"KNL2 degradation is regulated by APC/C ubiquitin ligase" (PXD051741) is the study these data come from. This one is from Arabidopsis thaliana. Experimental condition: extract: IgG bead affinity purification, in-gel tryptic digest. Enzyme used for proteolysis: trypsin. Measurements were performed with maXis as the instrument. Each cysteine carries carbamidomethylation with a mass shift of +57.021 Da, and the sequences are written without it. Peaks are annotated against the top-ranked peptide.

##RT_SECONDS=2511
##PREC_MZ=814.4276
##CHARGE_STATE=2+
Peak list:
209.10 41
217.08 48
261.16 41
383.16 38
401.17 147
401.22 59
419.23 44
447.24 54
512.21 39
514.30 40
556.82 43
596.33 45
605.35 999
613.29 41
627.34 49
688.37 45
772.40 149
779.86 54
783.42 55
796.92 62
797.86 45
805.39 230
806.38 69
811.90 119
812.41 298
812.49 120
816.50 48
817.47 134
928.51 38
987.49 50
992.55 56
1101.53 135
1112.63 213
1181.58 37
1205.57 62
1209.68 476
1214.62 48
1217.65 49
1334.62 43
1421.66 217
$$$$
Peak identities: 217.08: b2, 401.17: b4-H2O, 556.82: y11²⁺, 596.33: y12-H2O²⁺, 605.35: y12²⁺, 613.29: b6, 1112.63: y11, 1209.68: y12
Putative peptide: SETTPPSIDGNVLVAK (fairly confident, 90%)
Modified residues: none
Elemental formula: C70H118N18O26
Monoisotopic mass: 1626.8465 Da
Precursor error: -3.6 ppm
Share of listed intensity explained: 44%
Backbone bonds with an ion: 4 of 15
Stretches of unproven order: S1-E2, S7-K16